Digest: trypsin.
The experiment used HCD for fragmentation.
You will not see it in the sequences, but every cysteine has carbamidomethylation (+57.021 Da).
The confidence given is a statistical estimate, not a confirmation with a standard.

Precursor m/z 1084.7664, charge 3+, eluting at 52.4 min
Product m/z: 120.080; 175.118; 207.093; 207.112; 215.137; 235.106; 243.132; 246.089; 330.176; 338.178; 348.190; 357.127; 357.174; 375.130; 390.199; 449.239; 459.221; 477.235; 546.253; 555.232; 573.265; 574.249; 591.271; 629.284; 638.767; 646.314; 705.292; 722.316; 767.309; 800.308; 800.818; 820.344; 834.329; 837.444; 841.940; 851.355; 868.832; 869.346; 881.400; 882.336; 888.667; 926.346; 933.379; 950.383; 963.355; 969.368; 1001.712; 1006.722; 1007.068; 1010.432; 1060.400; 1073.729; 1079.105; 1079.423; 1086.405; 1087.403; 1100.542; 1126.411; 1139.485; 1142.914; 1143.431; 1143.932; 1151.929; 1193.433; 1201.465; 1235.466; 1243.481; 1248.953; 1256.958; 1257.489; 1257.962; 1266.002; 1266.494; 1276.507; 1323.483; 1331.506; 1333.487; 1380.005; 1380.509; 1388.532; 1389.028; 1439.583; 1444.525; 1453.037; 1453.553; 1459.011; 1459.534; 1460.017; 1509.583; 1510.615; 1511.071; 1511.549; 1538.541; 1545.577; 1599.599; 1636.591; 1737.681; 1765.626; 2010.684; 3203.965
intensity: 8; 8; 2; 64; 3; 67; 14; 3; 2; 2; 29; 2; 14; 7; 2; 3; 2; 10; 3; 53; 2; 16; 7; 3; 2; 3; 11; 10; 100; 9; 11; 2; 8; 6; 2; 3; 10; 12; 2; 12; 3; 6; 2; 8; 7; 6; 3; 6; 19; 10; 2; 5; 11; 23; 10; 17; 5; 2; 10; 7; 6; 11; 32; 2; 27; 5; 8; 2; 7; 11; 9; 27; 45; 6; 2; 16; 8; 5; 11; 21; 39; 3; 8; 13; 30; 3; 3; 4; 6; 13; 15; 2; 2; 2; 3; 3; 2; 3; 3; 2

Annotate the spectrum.
y1 (175.118), y2 (338.178), y4 (555.232), y6 (767.309), y7 (882.336), y8 (1010.432), y9 (1139.485), y10 (1276.507), y10(2+) (638.767), y11 (1439.583), y12 (1599.599), y12(2+) (800.308), y13(2+) (868.832), y14(2+) (950.383), y16(2+) (1087.403), y17(2+) (1151.929), y18(2+) (1201.465), y19(2+) (1266.002), y20(2+) (1331.506), y21(2+) (1388.532), y22(2+) (1453.037), y23(2+) (1509.583), b2 (235.106), b3 (348.190), b4 (477.235), b5 (591.271), b6 (722.316), b7 (851.355), b19(2+) (1243.481), y17-H2O(2+) (1142.914), y17-NH3(2+) (1143.431), y19-H2O(2+) (1256.958), y19-NH3(2+) (1257.489), y21-NH3(2+) (1380.005), y22-NH3(2+) (1444.525), b3-H2O (330.176), b4-H2O (459.221), b5-H2O (573.265), b5-NH3 (574.249), b6-NH3 (705.292), b7-NH3 (834.329), b8-NH3 (933.379), a2 (207.112), a4 (449.239), p-NH3(3+) (1079.105), internal LE-CO (215.137), internal LE (243.132), internal NM (246.089), internal LEN (357.174), internal ENM (375.130), internal FLE (390.199), F immonium (120.080), y17-NH3(2+)+i (1143.932), y19(2+)+i (1266.494), y21-NH3(2+)+i (1380.509), y21(2+)+i (1389.028)

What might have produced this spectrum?
SFLENMEVECNYHCYHEKDPDGCYR
Certainty: near certain